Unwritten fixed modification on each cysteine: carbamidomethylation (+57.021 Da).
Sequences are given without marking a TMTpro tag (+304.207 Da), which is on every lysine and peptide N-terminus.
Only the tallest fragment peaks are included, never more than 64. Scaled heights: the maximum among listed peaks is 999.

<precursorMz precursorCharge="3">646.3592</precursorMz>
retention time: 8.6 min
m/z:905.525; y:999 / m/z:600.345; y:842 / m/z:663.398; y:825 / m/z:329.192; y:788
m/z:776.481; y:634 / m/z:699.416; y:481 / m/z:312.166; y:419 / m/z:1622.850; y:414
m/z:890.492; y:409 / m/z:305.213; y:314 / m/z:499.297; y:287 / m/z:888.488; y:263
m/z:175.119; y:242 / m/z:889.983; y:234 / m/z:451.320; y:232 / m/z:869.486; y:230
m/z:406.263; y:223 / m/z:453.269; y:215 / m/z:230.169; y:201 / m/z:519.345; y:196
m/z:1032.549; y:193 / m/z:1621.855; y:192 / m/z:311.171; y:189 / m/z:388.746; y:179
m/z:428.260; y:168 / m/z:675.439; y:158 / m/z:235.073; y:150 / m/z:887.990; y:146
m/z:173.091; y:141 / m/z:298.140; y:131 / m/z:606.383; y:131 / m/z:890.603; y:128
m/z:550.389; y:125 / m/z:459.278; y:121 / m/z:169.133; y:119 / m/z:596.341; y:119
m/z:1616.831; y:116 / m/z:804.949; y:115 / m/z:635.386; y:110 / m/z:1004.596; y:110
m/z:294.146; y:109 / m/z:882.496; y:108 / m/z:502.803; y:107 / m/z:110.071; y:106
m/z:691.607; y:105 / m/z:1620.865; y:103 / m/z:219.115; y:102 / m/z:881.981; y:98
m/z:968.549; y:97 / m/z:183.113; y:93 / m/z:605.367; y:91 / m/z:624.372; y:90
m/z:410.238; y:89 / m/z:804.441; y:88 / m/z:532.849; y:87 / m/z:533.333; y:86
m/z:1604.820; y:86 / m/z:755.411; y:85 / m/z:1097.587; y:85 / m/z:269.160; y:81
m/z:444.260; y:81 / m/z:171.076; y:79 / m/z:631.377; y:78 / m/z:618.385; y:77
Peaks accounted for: y1 (175.119), y3 (329.192), y4 (428.260), y5 (499.297), y6 (600.345), y7 (699.416), y10 (1032.549), b1 (406.263), b2 (519.345), b4 (663.398), b5 (776.481), b6 (905.525), b7 (1004.596), y3-NH3 (312.166), y9-CH4SO (869.486), y10-CH4SO (968.549), y11-CH4SO (1097.587), internal TA (173.091), internal SM[+15.9949] (235.073), whole tag (305.213)
First choice: TLSGLEVSM[+15.9949]VTAVPGR (confidence 0.99)
Modified residues: oxidation on M9 | Calculated monoisotopic mass: 1936.0624 Da | Mass error: -3.4 ppm | Explained intensity: 55% | Bonds covered: 12 of 15 | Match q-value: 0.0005 | Source protein: Glutathione reductase, mitochondrial (GSR, P00390) | Taxon: Homo sapiens | Measured neutral mass: 1936.056 Da

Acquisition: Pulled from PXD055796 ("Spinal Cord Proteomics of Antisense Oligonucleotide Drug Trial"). Sample origin: Homo sapiens. Conditions of this sample: run type: fraction series; material: spinal cord tissue; extract: high-pH reversed-phase peptide fraction; fraction: 06. Digestion of the proteins employed trypsin. Instrument: Orbitrap Astral (fragmentation by HCD).